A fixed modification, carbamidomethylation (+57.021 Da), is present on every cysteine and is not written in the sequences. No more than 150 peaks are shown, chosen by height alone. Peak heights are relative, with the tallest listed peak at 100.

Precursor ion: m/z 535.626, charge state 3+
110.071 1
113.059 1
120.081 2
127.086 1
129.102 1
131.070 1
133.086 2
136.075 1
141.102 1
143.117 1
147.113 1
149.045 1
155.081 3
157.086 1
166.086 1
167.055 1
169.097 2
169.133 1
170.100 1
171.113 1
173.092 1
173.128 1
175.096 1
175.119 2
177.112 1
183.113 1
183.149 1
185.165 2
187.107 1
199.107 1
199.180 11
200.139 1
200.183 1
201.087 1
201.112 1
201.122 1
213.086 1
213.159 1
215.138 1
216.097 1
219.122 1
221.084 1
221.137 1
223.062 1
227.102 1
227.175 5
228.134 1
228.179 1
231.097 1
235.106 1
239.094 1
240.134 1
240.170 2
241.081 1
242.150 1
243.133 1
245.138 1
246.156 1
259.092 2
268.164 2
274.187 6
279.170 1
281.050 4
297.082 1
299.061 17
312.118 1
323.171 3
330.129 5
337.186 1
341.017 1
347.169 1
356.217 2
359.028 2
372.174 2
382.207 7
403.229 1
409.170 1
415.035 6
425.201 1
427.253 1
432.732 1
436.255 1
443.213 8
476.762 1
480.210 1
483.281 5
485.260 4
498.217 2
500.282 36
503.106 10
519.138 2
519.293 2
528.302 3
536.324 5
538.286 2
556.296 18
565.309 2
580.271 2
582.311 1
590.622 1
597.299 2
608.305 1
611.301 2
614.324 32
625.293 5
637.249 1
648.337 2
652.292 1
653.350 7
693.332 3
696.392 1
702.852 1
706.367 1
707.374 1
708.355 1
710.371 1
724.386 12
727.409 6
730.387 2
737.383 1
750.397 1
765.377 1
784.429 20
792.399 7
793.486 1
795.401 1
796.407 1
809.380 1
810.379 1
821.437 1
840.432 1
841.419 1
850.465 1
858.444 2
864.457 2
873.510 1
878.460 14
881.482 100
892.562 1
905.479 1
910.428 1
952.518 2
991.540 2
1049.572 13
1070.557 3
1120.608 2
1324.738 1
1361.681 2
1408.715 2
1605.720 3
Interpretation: IIEEAPAPGINPEVR
P(correct): 99%
Competing matches: none close
Mods: none | Elemental formula: C71H117N19O23 | Theoretical neutral mass: 1603.8570 Da | Share of listed intensity explained: 71% | Backbone bonds with an ion: 13 of 14 | Protein: Methylcrotonoyl-CoA carboxylase subunit alpha, mitochondrial (Mccc1, Q99MR8) | Measured neutral mass: 1603.856 Da | Residues whose order the peaks leave open: none
Identified fragments:
| m/z | ion |
|---|---|
| 881.482 | y(8) |
| 500.282 | y(4) |
| 614.324 | y(5) |
| 784.429 | y(7) |
| 556.296 | b(5) |
| 878.460 | b(9) |
| 1049.572 | y(10) |
| 724.386 | b(7) |
| 199.180 | a(2) |
| 443.213 | int(IEEA) |
| 382.207 | int(PGIN) |
| 653.350 | b(6) |
| 727.409 | y(6) |
| 274.187 | y(2) |
| 330.129 | int(EEA) |
| 227.175 | b(2) |
| 485.260 | b(4) |
| 528.302 | a(5) |
| 155.081 | int(PG) |
| 323.171 | int(PAPG) |
| 169.097 | int(AP) |
| 952.518 | y(9) |
| 1120.608 | y(11) |
| 597.299 | y(5)-NH3 |
| 268.164 | int(PGI) |
| 356.217 | b(3) |
| 538.286 | b(5)-H2O |
| 991.540 | b(10) |
| 175.119 | y(1) |
| 259.092 | int(EE) |
| 372.174 | int(IEE) |
| 864.457 | y(8)-NH3 |
| 312.118 | int(EEA-H2O) |
| 476.762 | y(9) 2+ |
| 243.133 | int(IE) |
| 436.255 | int(PAPGI) |
| 403.229 | y(3) |
| 240.134 | int(APA) |
| 432.732 | y(8)-NH3 2+ |
| 141.102 | int(AP-CO) |
| 821.437 | b(8) |
| 228.134 | int(IN) |
| 337.186 | int(APAP) |
| 143.117 | int(GI-CO) |
| 200.183 | a(2) M+1 |
| 608.305 | int(PGINPE) |
| 696.392 | a(7) |
| 231.097 | int(EE-CO) |
| 737.383 | y(14)-H2O 2+ |
| 215.138 | int(IE-CO) |
| 241.081 | int(EE-H2O) |
| 171.113 | int(GI) |
| 850.465 | a(9) |
| 199.107 | int(PE-CO) |
| 228.179 | b(2) M+1 |
| 127.086 | int(PG-CO) |
| 200.139 | int(IN-CO) |
| 201.087 | int(EA) |
| 227.102 | int(PE) |
| 170.100 | int(AP) M+1 |
| 173.092 | int(EA-CO) |

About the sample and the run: The sample derives from Mus musculus. For digestion, trypsin was used. Run on Orbitrap Fusion Lumos. Fragment peaks have been charge-reduced to 1+ wherever their charge could be determined.